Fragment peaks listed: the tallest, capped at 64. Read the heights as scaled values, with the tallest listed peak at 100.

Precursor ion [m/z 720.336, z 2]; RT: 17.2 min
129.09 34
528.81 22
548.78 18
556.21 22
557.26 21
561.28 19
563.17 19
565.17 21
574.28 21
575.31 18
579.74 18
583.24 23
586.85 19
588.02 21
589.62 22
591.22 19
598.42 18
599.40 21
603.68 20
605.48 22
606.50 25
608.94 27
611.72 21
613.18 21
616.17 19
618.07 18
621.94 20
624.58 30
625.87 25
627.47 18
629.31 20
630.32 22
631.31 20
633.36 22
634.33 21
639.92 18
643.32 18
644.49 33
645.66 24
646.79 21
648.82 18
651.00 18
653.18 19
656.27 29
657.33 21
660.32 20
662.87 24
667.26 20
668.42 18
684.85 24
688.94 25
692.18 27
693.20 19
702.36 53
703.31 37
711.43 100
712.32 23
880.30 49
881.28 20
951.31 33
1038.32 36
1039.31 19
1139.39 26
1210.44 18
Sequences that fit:
* QTATSASTESATER [almost certain]
Modifications: none
Matched intensity: 24%
Bonds covered: 8 of 13
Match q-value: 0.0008
Order not shown by the fragments: S7-T8, S10-R14
Peak annotations:
129.09 34 none
528.81 22 none
548.78 18 none
556.21 22 none
557.26 21 none
561.28 19 none
563.17 19 y5
565.17 21 none
574.28 21 none
575.31 18 none
579.74 18 none
583.24 23 none
586.85 19 none
588.02 21 none
589.62 22 none
591.22 19 none
598.42 18 none
599.40 21 none
603.68 20 none
605.48 22 none
606.50 25 none
608.94 27 none
611.72 21 none
613.18 21 none
616.17 19 none
618.07 18 none
621.94 20 none
624.58 30 none
625.87 25 none
627.47 18 none
629.31 20 none
630.32 22 none
631.31 20 none
633.36 22 none
634.33 21 none
639.92 18 none
643.32 18 none
644.49 33 none
645.66 24 none
646.79 21 none
648.82 18 none
651.00 18 none
653.18 19 none
656.27 29 y13++
657.33 21 none
660.32 20 none
662.87 24 none
667.26 20 none
668.42 18 none
684.85 24 none
688.94 25 none
692.18 27 y6
693.20 19 none
702.36 53 none
703.31 37 none
711.43 100 precursor-H2O++
712.32 23 none
880.30 49 y8
881.28 20 y8 13C
951.31 33 y9
1038.32 36 y10
1039.31 19 y10 13C
1139.39 26 y11
1210.44 18 y12

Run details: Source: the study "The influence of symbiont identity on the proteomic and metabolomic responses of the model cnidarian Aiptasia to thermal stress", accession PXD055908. The sample derives from Exaiptasia diaphana. Sample details: material: host tissue fraction (symbionts removed). Digested with trypsin. The peptide ions were fragmented by HCD; the mass spectrometer was Orbitrap Fusion Lumos. Low-resolution MS/MS; allow 0.5 m/z on fragment masses.